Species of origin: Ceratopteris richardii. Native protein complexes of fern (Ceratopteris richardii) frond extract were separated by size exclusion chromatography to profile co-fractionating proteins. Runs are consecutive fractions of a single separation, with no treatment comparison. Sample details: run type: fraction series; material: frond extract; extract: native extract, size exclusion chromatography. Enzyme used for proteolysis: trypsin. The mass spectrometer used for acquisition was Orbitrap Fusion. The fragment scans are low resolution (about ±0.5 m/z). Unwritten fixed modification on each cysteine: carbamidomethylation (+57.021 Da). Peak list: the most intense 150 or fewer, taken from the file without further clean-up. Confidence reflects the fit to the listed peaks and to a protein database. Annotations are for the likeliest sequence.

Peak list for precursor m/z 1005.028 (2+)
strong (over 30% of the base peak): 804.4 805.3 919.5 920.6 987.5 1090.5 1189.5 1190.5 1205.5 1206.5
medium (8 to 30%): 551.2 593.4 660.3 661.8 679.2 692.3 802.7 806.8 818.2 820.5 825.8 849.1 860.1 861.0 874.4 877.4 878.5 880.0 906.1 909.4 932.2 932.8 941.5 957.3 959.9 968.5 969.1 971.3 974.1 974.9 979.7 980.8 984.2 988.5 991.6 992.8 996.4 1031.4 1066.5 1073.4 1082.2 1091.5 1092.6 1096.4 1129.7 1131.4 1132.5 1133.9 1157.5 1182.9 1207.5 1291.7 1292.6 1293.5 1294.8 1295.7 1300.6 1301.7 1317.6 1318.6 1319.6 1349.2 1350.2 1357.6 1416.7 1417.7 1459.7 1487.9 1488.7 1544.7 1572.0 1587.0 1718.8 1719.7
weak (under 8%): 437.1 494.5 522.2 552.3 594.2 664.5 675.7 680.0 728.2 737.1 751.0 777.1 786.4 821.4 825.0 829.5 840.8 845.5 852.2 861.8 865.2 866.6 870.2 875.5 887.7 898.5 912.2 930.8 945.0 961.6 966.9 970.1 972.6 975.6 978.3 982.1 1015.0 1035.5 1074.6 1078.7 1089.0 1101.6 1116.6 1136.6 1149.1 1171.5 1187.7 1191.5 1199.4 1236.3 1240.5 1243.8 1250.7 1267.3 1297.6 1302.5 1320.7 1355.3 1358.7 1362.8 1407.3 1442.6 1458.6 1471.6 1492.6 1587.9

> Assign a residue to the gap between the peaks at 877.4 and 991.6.
The peaks are 114.2 apart, matching asparagine (N) with residue mass 114.0.

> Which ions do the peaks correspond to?
522.2 [b5], 551.2 [y5], 552.3 [y5 13C], 692.3 [b7], 804.4 [y8], 820.5 [b8], 821.4 [b8 13C], 877.4 [b9], 919.5 [y9], 920.6 [y9 13C], 991.6 [b10], 1073.4 [b11-NH3], 1090.5 [b11], 1091.5 [b11 13C], 1132.5 [y11], 1171.5 [y12-H2O], 1189.5 [y12], 1190.5 [y12 13C], 1205.5 [b12], 1206.5 [b12 13C], 1300.6 [y13-NH3], 1301.7 [y13-NH3 13C], 1317.6 [y13], 1416.7 [y14], 1718.8 [b17], 1719.7 [b17 13C]

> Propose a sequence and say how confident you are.
  LGHDVAVQGNVDPGVLFGSK - confident, 99%

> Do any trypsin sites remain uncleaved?
No site was missed.

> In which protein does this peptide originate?
Uroporphyrinogen decarboxylase (KP509_16G044600, A0A8T2T431), residues 349 to 368.

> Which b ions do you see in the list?
b5, b7, b8, b9, b10, b11, b12 and b17.

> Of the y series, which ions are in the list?
y5, y8, y9, y11, y12, y13 and y14.